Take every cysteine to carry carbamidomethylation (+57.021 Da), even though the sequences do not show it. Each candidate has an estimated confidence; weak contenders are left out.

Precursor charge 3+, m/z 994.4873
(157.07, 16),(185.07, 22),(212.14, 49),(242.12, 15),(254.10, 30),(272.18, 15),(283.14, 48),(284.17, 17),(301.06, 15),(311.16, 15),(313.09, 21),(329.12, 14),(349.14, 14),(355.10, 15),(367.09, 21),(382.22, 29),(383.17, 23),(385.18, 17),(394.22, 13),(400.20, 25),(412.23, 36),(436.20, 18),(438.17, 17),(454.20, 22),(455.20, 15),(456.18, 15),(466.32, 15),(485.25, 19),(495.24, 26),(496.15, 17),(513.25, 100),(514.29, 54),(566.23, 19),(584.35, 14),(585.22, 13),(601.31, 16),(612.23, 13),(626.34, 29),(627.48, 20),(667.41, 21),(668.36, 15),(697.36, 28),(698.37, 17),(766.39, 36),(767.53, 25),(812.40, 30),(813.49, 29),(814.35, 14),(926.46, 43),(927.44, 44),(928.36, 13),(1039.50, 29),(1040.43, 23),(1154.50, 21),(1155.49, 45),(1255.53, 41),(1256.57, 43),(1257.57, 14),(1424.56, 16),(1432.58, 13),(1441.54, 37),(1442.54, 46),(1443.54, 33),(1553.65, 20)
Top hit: ALQSLATVFSSSGYQGETDLNDAITEAGK(+8)
Estimated probability: 99%
Calculated monoisotopic mass: 2980.4393 Da
Intensity explained: 49%
Backbone bonds with an ion: 15 of 28
From protein: Sorting nexin-9 (SNX9, Q9Y5X1)
Protein's organism: Homo sapiens
Fragment matches: 157.07 is a2, 185.07 is b2, 212.14 is y2, 283.14 is y3, 313.09 is b3, 349.14 is y7++, 382.22 is b4-H2O, 394.22 is y4-H2O, 400.20 is b4, 412.23 is y4, 485.25 is a5, 495.24 is b5-H2O or y5-H2O, 513.25 is y5 or b5, 566.23 is b6-H2O, 584.35 is b6, 626.34 is y6, 667.41 is b7-H2O, 697.36 is y7, 766.39 is b8-H2O, 812.40 is y8, 926.46 is y9, 1039.50 is y10, 1040.43 is y10 M+1, 1154.50 is y11, 1255.53 is y12, 1441.54 is y14

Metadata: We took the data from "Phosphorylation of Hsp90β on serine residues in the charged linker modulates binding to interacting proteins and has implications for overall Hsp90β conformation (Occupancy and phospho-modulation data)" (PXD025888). Sample from Homo sapiens. Measurements were performed with Orbitrap Fusion as the instrument. Fragment masses are of low resolution, good to about 0.5 m/z.